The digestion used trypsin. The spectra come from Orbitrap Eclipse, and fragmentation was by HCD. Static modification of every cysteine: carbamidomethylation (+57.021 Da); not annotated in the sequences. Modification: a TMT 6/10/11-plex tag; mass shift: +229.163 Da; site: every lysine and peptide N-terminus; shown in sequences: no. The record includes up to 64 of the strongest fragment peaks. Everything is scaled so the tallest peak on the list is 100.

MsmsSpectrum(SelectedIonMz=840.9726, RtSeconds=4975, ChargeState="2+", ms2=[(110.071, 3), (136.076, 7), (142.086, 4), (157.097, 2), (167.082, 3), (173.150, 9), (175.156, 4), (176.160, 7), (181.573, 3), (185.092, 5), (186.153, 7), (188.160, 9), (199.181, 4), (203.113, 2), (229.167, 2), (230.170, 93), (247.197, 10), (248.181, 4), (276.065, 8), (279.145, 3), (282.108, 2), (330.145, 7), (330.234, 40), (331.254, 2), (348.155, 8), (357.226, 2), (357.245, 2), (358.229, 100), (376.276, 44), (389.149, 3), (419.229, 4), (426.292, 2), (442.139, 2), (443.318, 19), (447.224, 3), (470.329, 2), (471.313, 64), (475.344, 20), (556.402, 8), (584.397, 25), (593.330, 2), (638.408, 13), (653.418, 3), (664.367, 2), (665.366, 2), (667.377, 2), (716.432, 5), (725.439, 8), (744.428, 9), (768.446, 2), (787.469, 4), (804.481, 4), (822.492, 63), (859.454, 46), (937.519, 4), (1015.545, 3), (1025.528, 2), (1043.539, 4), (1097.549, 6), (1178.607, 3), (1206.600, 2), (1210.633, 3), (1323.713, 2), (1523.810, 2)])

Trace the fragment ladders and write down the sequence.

Precursor: m/z 840.9726; charge: 2+; neutral mass: 1679.931 Da.

Here is the y series, read from the C-terminus and starting from water plus a proton (19.018):
y1 376.276: +357.258 = K(+229.16)
y2 475.344: +99.068 = V
y3 638.408: +163.064 = Y
y4 725.439: +87.031 = S
y5 822.492: +97.053 = P
y6 937.519: +115.027 = D
y7 1097.549: +160.030 = C(+57.02)
y8 1210.633: +113.084 = L/I
y9 1323.713: +113.080 = L/I
Remainder from the last y ion to MH+: 357.22 = Q with the terminal +229.16

Beginning at a proton (1.007), read the b ions from the N-terminus:
b1 358.229: +357.222 = Q with the terminal +229.16
b2 471.313: +113.084 = L/I
b3 584.397: +113.084 = L/I
b4 744.428: +160.031 = C(+57.02)
b5 859.454: +115.026 = D
b7 1043.539: +184.085 = a gap that could be P + S
b8 1206.600: +163.061 = Y
Gap from the last b ion to MH+ - H2O: 456.33 = a gap that could be K(+229.16) + V

The peptide that matches is QLICDPSYVK, with a calculated mass of 1679.932 Da. The masses do not tell L from I, so that choice is not read from the ladders.

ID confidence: near certain, 99%
Marked peaks: Imm-Y (136.076), internal PS-CO (157.097), internal PS-H2O (167.082), internal PS (185.092), tag ion (230.170), internal CD (276.065), internal PSY-H2O (330.145), a1+ (330.234), internal PSY (348.155), b1+ (358.229), y1+ (376.276), internal ICD (389.149), a2+ (443.318), internal PSYV (447.224), b2+ (471.313), y2+ (475.344), a3+ (556.402), b3+ (584.397), y3+ (638.408), a4+ (716.432), y4+ (725.439), b4+ (744.428), y5-H2O+ (804.481), y5+ (822.492), b5+ (859.454), y6+ (937.519), a7+ (1015.545), b7-H2O+ (1025.528), b7+ (1043.539), y7+ (1097.549), a8+ (1178.607), b8+ (1206.600), y8+ (1210.633), y9+ (1323.713)